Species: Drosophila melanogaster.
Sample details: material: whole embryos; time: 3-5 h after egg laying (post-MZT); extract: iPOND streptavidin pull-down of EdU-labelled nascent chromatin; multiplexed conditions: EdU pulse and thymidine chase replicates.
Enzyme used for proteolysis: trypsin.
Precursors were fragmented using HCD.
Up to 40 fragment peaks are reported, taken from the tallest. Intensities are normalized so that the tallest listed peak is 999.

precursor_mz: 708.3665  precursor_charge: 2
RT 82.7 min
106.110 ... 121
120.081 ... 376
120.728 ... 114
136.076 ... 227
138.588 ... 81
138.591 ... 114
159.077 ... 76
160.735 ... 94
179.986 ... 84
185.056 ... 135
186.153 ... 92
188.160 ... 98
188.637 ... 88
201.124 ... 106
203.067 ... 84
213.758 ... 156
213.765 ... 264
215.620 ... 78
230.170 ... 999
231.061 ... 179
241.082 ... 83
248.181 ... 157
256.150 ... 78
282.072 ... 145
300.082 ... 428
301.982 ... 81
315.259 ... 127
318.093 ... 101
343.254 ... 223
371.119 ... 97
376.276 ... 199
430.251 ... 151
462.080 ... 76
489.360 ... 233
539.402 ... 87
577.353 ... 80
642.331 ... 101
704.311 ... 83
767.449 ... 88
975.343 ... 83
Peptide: DDSALFYDLK[TMT6plex]
Match confidence: 99%
Mods: a TMT 6/10/11-plex tag on K10
Formula: C62[13C]4H99N12[15N]O21
Monoisotopic mass: 1414.7183 Da
Intensity explained: 48%
Backbone bonds with an ion: 5 of 9
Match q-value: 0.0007
Observed mass: 1414.718 Da
Order not shown by the fragments: A4-F6, Y7-D8
Fragment assignments:
106.110 ... 121 = ?
120.081 ... 376 = imm(F)
120.728 ... 114 = ?
136.076 ... 227 = imm(Y)
138.588 ... 81 = ?
138.591 ... 114 = ?
159.077 ... 76 = ?
160.735 ... 94 = ?
179.986 ... 84 = ?
185.056 ... 135 = ?
186.153 ... 92 = ?
188.160 ... 98 = ?
188.637 ... 88 = ?
201.124 ... 106 = ?
203.067 ... 84 = a2
213.758 ... 156 = ?
213.765 ... 264 = ?
215.620 ... 78 = ?
230.170 ... 999 = intact tag
231.061 ... 179 = b2
241.082 ... 83 = ?
248.181 ... 157 = ?
256.150 ... 78 = ?
282.072 ... 145 = ?
300.082 ... 428 = b3-H2O
301.982 ... 81 = ?
315.259 ... 127 = ?
318.093 ... 101 = b3
343.254 ... 223 = ?
371.119 ... 97 = b4-H2O
376.276 ... 199 = y1
430.251 ... 151 = ?
462.080 ... 76 = ?
489.360 ... 233 = y2
539.402 ... 87 = ?
577.353 ... 80 = ?
642.331 ... 101 = ?
704.311 ... 83 = ?
767.449 ... 88 = y4
975.343 ... 83 = ?